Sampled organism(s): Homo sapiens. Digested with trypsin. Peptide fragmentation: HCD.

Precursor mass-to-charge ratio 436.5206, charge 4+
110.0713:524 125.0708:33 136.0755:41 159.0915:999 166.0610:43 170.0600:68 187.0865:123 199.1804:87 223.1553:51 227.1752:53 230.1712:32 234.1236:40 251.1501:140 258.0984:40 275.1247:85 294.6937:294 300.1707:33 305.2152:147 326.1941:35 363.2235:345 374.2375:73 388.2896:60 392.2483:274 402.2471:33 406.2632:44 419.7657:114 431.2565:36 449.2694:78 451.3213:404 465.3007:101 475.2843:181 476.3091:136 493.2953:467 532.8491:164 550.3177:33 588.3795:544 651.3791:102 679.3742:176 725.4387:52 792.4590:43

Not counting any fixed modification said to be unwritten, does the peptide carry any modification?
Yes. On the peptide: a TMTpro tag on the N-terminus and a TMTpro tag on K9.

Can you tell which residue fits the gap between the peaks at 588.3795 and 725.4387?
The step is 137.0592; histidine (H) has residue mass 137.0589 and matches it.

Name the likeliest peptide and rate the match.
(+304.21)-STWLILHHK(+304.21) (near certain, 99%)

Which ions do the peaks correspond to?
ion	m/z
imm. H	110.0713
imm. W	159.0915
int LI-CO	199.1804
int LH-CO	223.1553
int LI	227.1752
int LH	251.1501
int HH	275.1247
y2(2+)	294.6937
int WL	300.1707
cleaved tag	305.2152
y3(2+)	363.2235
b1	392.2483
y4(2+)	419.7657
y1	451.3213
a2	465.3007
b2-H2O	475.2843
y5(2+)	476.3091
b2	493.2953
y6(2+)	532.8491
y2	588.3795
a3	651.3791
b3	679.3742
y3	725.4387
b4	792.4590

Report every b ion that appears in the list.
b1, b2, b3 and b4.

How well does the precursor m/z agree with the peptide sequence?
The deviation from the calculated m/z of 436.5195 is +2.5 ppm.